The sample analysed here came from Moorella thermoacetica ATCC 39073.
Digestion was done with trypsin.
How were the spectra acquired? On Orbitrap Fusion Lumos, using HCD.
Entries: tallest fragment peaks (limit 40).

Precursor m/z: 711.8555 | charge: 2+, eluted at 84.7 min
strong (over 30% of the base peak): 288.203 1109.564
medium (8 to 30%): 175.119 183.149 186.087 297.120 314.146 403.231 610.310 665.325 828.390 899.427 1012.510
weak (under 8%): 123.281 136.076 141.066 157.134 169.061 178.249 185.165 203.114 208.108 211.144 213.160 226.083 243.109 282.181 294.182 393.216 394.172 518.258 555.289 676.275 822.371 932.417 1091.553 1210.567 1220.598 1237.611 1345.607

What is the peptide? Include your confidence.
1. ANQPLAYFDDLR [almost certain, 99%]

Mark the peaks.
175.119 (y1+), 288.203 (y2+), 403.231 (y3+), 518.258 (y4+), 665.325 (y5+), 828.390 (y6+), 899.427 (y7+), 1012.510 (y8+), 1109.564 (y9+), 555.289 (y9++), 186.087 (b2+), 314.146 (b3+), 1091.553 (y9-H2O+), 1220.598 (y10-NH3+), 610.310 (y10-H2O++), 169.061 (b2-NH3+), 297.120 (b3-NH3+), 394.172 (b4-NH3+), 183.149 (internal-PL-CO), 211.144 (internal-PL), 243.109 (internal-NQ), 282.181 (internal-PLA), 136.076 (Imm-Y)

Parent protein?
2-hydroxyglutaryl-CoA dehydratase, D-component (Moth_1446, Q2RII3), residues 2 to 13 (shared; other genes: 1).